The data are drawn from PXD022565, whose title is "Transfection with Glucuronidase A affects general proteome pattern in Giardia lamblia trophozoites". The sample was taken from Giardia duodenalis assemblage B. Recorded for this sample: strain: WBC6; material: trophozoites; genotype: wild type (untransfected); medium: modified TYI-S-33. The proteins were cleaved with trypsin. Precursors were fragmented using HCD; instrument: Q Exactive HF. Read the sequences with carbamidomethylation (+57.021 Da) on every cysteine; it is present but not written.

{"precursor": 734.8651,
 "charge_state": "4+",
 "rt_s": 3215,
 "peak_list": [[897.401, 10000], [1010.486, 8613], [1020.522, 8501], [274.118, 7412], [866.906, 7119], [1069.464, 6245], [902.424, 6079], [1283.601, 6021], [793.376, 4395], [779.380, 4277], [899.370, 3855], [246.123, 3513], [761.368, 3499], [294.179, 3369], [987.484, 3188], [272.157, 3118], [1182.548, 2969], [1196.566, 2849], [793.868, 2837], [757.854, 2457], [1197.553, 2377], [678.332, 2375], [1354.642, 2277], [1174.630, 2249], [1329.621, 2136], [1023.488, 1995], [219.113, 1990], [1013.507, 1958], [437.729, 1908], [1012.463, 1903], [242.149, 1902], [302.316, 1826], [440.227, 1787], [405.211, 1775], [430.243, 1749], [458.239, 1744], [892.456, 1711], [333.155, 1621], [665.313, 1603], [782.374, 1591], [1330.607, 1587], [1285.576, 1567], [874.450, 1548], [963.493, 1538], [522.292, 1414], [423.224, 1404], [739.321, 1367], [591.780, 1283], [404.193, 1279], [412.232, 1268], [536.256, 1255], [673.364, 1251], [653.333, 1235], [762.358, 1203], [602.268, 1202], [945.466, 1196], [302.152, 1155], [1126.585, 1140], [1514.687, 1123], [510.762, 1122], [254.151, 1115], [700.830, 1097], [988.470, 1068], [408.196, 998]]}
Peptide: GNVHQAATIAGIAFANAFLGICHSCAHK
Probability correct: 0.99
Molecular formula: C128H198N40O36S2
Matched intensity: 50%
Bonds covered: 19 of 27
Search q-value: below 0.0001
Neutral mass: 2935.431 Da
Matched peaks: int AF 219.113; int IAG 242.149; int FAN 333.155; int AFAN 404.193; b4 408.196; b9-18(2+) 437.729; b11(2+) 510.762; b5 536.256; y10(2+) 591.780; y5 602.268; y11(2+) 665.313; b7 678.332; y12(2+) 700.830; y6 739.321; y13(2+) 757.854; b8-18 761.368; b8-17 762.358; b8 779.380; y14(2+) 793.376; y15(2+) 866.906; b9-18 874.450; b9 892.456; y7 899.370; y16(2+) 902.424; b10 963.493; y18(2+) 987.484; y8 1012.463; b11 1020.522; y9 1069.464; y10 1182.548; y11 1329.621; y13 1514.687